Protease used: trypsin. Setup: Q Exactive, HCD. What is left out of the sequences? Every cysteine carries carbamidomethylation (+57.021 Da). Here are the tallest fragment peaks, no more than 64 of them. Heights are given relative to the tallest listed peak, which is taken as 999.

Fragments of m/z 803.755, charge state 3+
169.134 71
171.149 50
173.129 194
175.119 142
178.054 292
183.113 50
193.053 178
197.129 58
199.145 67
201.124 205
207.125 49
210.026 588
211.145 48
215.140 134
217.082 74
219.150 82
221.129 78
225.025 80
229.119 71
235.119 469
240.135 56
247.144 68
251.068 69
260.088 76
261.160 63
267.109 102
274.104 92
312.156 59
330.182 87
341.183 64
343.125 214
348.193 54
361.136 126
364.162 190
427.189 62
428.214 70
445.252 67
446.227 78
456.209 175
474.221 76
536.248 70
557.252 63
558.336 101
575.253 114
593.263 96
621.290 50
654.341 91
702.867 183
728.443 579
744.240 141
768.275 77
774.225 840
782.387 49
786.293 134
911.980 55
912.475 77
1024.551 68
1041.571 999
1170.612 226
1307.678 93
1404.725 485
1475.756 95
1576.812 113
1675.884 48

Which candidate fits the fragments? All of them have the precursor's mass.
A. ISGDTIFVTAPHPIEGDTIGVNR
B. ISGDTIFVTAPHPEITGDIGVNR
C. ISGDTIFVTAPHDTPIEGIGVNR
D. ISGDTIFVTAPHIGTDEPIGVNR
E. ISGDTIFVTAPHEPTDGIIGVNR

ISGDTIFVTAPHEPTDGIIGVNR, labeled E. Counting the matched b and y ions gives 14 for A, 14 for B, 14 for C, 14 for D and 16 for E.

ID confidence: confident
Assignments:
* 173.129 = a2
* 175.119 = y1
* 183.113 = b2-H2O
* 197.129 = int TI-H2O
* 201.124 = b2
* 207.125 = int PH-CO
* 215.140 = int TI
* 217.082 = int DT
* 219.150 = int FV-CO
* 235.119 = int PH
* 240.135 = b3-H2O
* 247.144 = int FV
* 260.088 = int SGD
* 261.160 = int IF
* 267.109 = int HE
* 274.104 = int GDT
* 330.182 = int FVT-H2O
* 348.193 = int FVT
* 361.136 = int SGDT
* 364.162 = int PHE
* 445.252 = y4
* 446.227 = a5
* 456.209 = b5-H2O
* 474.221 = b5
* 558.336 = y5
* 654.341 = y12(2+)
* 702.867 = y13(2+)
* 728.443 = y7
* 911.980 = y17(2+)
* 912.475 = y17(2+) iso1
* 1024.551 = y10-NH3
* 1041.571 = y10
* 1170.612 = y11
* 1307.678 = y12
* 1404.725 = y13
* 1475.756 = y14
* 1576.812 = y15
* 1675.884 = y16